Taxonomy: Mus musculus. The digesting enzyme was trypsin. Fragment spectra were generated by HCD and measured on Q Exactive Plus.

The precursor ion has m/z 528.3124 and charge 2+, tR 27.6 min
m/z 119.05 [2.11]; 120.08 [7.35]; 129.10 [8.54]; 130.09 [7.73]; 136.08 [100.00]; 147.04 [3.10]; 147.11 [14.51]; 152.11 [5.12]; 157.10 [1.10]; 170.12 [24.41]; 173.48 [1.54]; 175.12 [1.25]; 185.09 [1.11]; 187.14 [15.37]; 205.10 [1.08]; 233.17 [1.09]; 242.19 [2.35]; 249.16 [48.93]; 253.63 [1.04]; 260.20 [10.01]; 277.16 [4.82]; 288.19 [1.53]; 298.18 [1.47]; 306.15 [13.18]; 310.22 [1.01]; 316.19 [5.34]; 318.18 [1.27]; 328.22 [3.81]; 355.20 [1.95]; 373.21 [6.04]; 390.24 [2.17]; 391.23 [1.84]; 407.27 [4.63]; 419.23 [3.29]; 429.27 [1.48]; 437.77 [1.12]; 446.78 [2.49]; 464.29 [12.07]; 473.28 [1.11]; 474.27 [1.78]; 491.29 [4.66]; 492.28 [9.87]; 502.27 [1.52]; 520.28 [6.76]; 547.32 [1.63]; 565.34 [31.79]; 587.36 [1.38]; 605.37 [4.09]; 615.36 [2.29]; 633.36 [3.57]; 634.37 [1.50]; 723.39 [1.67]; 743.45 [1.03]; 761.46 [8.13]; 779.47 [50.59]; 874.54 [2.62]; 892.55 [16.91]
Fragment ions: 147.11 is y(1) +K; 260.20 is y(2) +L; 407.27 is y(3) +F; 464.29 is y(4) +G; 565.34 is y(5) +T; 779.47 is y(6) +K[+86.0368]; 390.24 is y(6)²⁺; 892.55 is y(7) +L; 446.78 is y(7)²⁺; 277.16 is b(2) +YL; 491.29 is b(3) +K[+86.0368]; 129.10 is y(1)-H2O; 130.09 is y(1)-NH3; 242.19 is y(2)-H2O; 547.32 is y(5)-H2O; 761.46 is y(6)-H2O; 874.54 is y(7)-H2O; 437.77 is y(7)-H2O²⁺; 473.28 is b(3)-H2O; 249.16 is a(2); 205.10 is int(GF); 288.19 is int(K[+86.0368]T-CO); 298.18 is int(K[+86.0368]T-H2O); 306.15 is int(TGF); 316.19 is int(K[+86.0368]T); 318.18 is int(GFL); 328.22 is int(LK[+86.0368]); 355.20 is int(K[+86.0368]TG-H2O); 373.21 is int(K[+86.0368]TG); 419.23 is int(TGFL); 520.28 is int(K[+86.0368]TGF); 120.08 is F immonium; 136.08 is Y immonium
Proposed peptide: YLK[+86.0368]TGFLK - 90%
Modified residues: hydroxyisobutyrylation on K3 | Cleavages seen: 7 of 7 | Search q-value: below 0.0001 | Protein match: Gamma-soluble NSF attachment protein (Napg, Q9CWZ7) | Protein positions: 19-26 | Organism: Mus musculus | Observed mass: 1054.610 Da